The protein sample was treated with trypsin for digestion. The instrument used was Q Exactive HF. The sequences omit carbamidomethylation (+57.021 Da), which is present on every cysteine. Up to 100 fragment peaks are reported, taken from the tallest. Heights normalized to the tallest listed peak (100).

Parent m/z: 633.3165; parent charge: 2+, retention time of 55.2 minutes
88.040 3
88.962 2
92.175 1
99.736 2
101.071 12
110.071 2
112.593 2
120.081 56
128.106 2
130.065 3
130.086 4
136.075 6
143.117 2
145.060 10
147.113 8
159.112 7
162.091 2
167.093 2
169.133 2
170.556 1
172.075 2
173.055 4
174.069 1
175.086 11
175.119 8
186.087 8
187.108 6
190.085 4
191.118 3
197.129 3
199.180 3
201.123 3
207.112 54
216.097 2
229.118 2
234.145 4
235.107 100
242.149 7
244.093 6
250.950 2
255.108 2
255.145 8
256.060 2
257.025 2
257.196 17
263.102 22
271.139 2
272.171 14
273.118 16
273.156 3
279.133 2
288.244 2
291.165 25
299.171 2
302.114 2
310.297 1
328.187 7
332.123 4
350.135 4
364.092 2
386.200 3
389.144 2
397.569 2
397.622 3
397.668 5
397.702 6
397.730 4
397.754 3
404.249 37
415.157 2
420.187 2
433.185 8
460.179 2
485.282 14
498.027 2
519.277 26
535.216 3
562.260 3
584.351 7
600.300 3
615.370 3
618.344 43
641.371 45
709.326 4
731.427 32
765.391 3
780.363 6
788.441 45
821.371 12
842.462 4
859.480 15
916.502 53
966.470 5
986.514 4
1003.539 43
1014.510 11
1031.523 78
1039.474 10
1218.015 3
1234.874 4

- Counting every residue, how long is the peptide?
  12 residues.

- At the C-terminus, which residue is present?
  Lysine (K)

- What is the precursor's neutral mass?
  Neutral mass: 1264.618 Da; formula: (m/z − 1.00728) × 2.

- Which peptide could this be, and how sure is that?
  DFSGQIVDIGSK
Estimated confidence: 90%
Lower-ranked matches: n/a

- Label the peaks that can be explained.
  88.040 [a1] | 101.071 [imm Q] | 120.081 [imm F] | 130.086 [y1-NH3] | 145.060 [internal SG] | 147.113 [y1] | 186.087 [internal GQ] | 201.123 [internal DI-CO] | 229.118 [internal DI] | 234.145 [y2] | 235.107 [a2] | 242.149 [internal QI] | 255.108 [internal SGQ-H2O] | 263.102 [b2] | 273.118 [internal SGQ] | 273.156 [y3-H2O] | 291.165 [y3] | 299.171 [internal GQI] | 328.187 [internal IVD] | 332.123 [b3-H2O] | 350.135 [b3] | 386.200 [internal SGQI] | 389.144 [b4-H2O] | 404.249 [y4] | 420.187 [internal FSGQ] | 519.277 [y5] | 535.216 [b5] | 618.344 [y6] | 731.427 [y7] | 842.462 [y8-NH3] | 859.480 [y8] | 916.502 [y9] | 986.514 [y10-NH3] | 1003.539 [y10]

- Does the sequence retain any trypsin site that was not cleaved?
  It has none.

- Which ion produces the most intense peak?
  At m/z 235.107 the ion is a2, which denotes the first 2 residues (DF), charge 1+, minus CO.

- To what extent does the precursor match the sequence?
  The m/z should be 633.3222 in theory, so the error is -9.1 ppm.